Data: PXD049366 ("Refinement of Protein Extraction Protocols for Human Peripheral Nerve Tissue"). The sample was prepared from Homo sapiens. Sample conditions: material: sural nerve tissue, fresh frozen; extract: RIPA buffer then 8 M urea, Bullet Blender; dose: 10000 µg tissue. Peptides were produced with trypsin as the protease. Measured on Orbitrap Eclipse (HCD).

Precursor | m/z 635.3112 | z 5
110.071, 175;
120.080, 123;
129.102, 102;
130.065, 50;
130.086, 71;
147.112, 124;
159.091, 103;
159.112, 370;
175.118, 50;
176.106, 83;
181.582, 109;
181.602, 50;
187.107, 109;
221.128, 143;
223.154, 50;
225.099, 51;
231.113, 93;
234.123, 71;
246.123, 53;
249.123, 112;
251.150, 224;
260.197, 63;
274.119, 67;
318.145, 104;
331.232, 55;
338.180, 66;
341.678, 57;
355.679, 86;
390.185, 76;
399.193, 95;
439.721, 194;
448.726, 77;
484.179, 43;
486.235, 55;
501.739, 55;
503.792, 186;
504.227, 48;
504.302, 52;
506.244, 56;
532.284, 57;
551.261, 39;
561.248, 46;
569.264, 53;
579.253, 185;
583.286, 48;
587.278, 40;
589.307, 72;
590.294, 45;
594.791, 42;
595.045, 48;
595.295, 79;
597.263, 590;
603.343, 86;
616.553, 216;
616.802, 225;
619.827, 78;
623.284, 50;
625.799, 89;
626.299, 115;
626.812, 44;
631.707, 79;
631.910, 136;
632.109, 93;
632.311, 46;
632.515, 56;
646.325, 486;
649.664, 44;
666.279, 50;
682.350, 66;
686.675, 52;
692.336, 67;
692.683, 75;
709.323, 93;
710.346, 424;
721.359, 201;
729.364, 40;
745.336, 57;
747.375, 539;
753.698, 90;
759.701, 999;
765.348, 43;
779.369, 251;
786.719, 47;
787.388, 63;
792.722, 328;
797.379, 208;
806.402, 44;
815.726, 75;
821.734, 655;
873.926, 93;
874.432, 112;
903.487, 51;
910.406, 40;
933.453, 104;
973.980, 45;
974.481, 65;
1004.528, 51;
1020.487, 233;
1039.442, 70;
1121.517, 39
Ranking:
- LHSDSGISVDSQSLHDQQPHTQTASGQALK	99%
PTMs: none
Chemical formula: C131H210N42O50
Explained intensity: 60%
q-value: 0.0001
Protein match: Tumor necrosis factor receptor superfamily member 16 (NGFR, P08138)
Protein positions: 301-330
Protein's organism: Homo sapiens
Observed mass: 3171.520 Da
Residues the ladder does not order: D4-G6, S13-L14, H15-Q18, P19-H20, Q22-A24, S25-Q27
Explained peaks: y(21)+++ 759.701, y(23)+++ 821.734, b(6) 597.263, b(7) 710.346, int. SV-CO 159.112, y(22)+++ 792.722, b(8)-H2O 779.369, y(29)+++ 1020.487, b(2) 251.150, b(8) 797.379, y(20)+++ 721.359, b(9)-H2O++ 439.721, b(6)-H2O 579.253, imm(H) 110.071, precursor-NH3^5 631.910, y(1) 147.112, y(16)++ 13C 874.432, int. SV 187.107, y(1)-H2O 129.102, b(8)++ 399.193, precursor-NH3^5 13C 632.109, y(16)++ 873.926, b(7)++ 355.679, y(6) 603.343, precursor-H2O^5 631.707, y(12)++ 619.827, b(9)++ 448.726, b(8)-H2O++ 390.185, y(1)-NH3 130.086, y(19)+++ 692.336, a(7) 682.350, b(3) 338.180, y(18)++ 13C 974.481, y(2) 260.197, b(10)++ 506.244, precursor-NH3^5 13C3 632.515, y(3) 331.232, a(6) 569.264, y(10) 1004.528, y(9) 903.487, int. HS 225.099, a(2) 223.154, precursor-NH3^5 13C2 632.311, y(18)++ 973.980, y(18)+++ 649.664